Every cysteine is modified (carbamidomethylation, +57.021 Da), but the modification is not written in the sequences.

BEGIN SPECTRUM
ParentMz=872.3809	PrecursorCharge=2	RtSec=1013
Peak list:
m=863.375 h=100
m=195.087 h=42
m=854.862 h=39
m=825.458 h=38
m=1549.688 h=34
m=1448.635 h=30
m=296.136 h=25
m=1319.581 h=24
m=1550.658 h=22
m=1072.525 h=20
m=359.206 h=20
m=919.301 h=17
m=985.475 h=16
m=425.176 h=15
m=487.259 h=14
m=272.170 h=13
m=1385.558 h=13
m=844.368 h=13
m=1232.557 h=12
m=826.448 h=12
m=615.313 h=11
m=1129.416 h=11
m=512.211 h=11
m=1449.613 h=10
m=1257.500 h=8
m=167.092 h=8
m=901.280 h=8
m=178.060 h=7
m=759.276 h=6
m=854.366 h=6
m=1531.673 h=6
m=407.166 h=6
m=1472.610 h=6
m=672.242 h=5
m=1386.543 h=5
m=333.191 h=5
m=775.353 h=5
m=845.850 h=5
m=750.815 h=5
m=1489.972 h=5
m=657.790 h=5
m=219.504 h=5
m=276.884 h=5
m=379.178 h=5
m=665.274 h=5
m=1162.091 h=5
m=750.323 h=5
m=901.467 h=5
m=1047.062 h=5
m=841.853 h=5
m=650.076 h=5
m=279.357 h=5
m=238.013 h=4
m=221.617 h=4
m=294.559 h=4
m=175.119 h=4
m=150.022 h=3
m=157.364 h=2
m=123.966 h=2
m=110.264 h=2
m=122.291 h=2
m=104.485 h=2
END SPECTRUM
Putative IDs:
1. GHTESCSCPLQQSPR [99%]
Mods: only the fixed ones
Calculated mass: 1742.7465 Da
Precursor error: +0.5 ppm
Bond coverage: 12 of 14
Order not fixed by the main ion series: G1-H2, P9-L10
Assignments: 863.38 = parent-H2O++ | 195.09 = b2 | 825.46 = y7 | 1549.69 = y13 | 1448.64 = y12 | 296.14 = b3 | 1319.58 = y11 | 1072.53 = y9 | 359.21 = y3 | 919.30 = b8 | 985.48 = y8 | 425.18 = b4 | 487.26 = y4 | 272.17 = y2 | 1385.56 = b12 | 1232.56 = y10 | 615.31 = y5 | 512.21 = b5 | 1257.50 = b11 | 167.09 = a2 | 901.28 = b8-H2O | 759.28 = b7 | 1531.67 = y13-H2O | 407.17 = b4-H2O | 1472.61 = b13 | 672.24 = b6 | 775.35 = y13++ | 175.12 = y1

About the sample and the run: Conditions of this sample: run type: standard. Ions fragmented via HCD. Material: synthetic peptides.